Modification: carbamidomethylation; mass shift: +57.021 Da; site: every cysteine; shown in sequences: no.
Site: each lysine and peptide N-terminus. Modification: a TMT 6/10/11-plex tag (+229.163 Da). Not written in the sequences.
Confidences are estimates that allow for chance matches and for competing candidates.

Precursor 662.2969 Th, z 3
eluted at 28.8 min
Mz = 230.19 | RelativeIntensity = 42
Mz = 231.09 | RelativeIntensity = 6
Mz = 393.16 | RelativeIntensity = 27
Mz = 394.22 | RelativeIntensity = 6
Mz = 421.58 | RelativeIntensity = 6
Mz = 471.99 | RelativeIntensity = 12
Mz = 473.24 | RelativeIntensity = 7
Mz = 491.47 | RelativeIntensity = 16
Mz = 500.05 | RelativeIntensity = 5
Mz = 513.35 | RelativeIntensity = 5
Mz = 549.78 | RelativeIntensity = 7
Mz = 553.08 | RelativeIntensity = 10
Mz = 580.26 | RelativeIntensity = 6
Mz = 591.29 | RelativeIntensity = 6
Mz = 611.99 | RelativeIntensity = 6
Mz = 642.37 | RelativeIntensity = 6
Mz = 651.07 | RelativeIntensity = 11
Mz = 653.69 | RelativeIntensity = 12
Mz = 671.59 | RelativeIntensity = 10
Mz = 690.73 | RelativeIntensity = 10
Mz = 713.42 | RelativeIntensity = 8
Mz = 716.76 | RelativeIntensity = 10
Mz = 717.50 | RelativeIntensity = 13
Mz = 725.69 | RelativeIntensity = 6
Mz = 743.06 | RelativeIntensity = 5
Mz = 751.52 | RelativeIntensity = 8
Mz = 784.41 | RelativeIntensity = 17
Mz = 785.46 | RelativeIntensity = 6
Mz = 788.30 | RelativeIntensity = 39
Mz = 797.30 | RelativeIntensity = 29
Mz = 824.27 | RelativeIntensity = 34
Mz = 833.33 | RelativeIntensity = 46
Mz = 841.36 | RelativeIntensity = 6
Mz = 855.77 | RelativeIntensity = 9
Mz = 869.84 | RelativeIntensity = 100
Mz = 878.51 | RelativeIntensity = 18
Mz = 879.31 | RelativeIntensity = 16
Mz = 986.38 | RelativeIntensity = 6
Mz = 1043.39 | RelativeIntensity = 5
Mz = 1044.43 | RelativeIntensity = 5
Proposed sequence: PSVEAAGTGCCLCYPN
Probability correct: 0.99
Modified residues: only the fixed ones
Chemical formula: C79[13C]4H130N21[15N]O28S3
Share of listed intensity explained: 62%
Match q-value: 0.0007
Species: Homo sapiens
Ion assignments:
230.19 y2
393.16 y3
394.22 y3 M+1
471.99 b8 2+
491.47 b9-H2O 2+
513.35 b3
553.08 y4
580.26 b10 2+
642.37 b4
713.42 b5
716.76 b12 2+
784.41 b6
785.46 b6 M+1
788.30 b13-H2O 2+
797.30 b13 2+
841.36 b7
869.84 b14-H2O 2+
878.51 b14 2+
986.38 y7
1043.39 y8

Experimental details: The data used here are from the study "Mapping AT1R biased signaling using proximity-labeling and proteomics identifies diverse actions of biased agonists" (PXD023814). Source species: Homo sapiens. Conditions of this sample: material: cells (streptavidin-enriched proximity-labeled proteins); genotype: doxycycline-inducible AT1R-APEX overexpression; extract: biotin-streptavidin enrichment; method: TMT multiplexed labeling, Orbitrap. Protein cleavage by trypsin. The experiment used CID for fragmentation. Fragments were measured at unit resolution, so match them within 0.5 m/z.